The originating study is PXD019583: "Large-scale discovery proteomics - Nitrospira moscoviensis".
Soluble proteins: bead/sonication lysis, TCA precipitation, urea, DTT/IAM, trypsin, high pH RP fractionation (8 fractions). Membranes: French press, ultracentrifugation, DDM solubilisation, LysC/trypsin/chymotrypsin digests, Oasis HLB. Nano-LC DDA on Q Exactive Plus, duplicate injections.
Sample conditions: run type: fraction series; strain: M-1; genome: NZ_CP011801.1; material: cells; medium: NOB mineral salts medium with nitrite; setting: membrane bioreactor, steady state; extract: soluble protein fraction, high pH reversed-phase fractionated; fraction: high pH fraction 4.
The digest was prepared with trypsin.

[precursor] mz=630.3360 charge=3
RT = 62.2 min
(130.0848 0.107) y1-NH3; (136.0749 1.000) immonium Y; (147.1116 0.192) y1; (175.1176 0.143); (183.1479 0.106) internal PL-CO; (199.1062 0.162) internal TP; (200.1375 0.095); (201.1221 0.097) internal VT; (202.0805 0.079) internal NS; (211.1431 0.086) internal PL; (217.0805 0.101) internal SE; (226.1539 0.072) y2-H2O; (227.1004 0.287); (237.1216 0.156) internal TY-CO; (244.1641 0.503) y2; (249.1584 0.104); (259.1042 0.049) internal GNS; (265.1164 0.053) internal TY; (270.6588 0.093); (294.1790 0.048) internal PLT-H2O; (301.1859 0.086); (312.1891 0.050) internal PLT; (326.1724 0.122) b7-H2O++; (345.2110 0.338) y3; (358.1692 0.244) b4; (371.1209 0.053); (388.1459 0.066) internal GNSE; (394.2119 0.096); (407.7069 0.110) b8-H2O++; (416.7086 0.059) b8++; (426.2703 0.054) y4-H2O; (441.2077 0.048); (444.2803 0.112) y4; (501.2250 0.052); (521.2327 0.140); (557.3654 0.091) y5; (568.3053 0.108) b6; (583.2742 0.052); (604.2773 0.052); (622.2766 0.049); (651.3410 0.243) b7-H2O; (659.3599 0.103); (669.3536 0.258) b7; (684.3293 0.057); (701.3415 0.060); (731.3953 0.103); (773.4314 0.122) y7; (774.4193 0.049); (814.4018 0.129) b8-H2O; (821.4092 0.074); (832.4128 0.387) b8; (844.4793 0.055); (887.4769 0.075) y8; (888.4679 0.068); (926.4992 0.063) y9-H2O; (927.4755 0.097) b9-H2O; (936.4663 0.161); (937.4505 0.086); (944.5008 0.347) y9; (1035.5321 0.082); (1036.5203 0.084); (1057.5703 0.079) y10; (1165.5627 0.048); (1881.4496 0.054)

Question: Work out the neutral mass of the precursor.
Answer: 1887.986 Da, obtained as 3 × (m/z − 1.00728).

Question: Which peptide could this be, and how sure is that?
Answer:
1. GGKDPLTYIGNSEIVTPK (99%)

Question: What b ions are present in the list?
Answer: b4, b6, b7 and b8.

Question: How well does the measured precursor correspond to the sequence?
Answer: The m/z calculates to 630.3387, so the error is -4.2 ppm.

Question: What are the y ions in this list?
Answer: y1, y2, y3, y4, y5, y7, y8, y9 and y10.